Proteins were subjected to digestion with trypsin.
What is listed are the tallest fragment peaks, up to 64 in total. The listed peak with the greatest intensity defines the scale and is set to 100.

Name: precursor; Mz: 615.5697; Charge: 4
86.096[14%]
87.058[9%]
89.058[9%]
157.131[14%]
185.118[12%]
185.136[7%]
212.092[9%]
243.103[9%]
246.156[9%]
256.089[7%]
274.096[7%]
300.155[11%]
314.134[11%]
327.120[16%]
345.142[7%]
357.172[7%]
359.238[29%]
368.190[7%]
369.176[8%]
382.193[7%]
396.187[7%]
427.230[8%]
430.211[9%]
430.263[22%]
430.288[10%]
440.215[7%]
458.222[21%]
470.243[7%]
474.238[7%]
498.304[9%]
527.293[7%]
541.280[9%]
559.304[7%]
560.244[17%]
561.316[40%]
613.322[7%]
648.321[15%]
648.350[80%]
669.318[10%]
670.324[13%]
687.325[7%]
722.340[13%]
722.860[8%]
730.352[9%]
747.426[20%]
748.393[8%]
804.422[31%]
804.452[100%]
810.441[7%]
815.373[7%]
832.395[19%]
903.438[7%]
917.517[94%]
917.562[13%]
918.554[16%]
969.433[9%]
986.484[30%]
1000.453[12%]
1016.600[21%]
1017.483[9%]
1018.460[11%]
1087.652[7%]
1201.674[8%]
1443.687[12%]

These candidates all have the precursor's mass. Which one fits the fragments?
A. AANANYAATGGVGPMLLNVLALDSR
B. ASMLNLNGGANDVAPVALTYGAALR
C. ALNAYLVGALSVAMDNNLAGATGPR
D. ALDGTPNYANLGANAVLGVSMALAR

Answer: D
b and y ion matches: 0 for A, 1 for B, 0 for C and 17 for D.

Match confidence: 99%
Peak labels:
86.096 imm(L/I)
157.131 a2
246.156 y2
300.155 b3
357.172 b4
359.238 y3
440.215 b5-H2O
458.222 b5
560.244 int. PNYAN
561.316 y5
648.350 y6
669.318 b7
747.426 y7
804.452 y8
815.373 b8-NH3
832.395 b8
903.438 b9
917.517 y9
1000.453 b10-NH3
1016.600 y10
1017.483 b10
1201.674 y12
1443.687 b15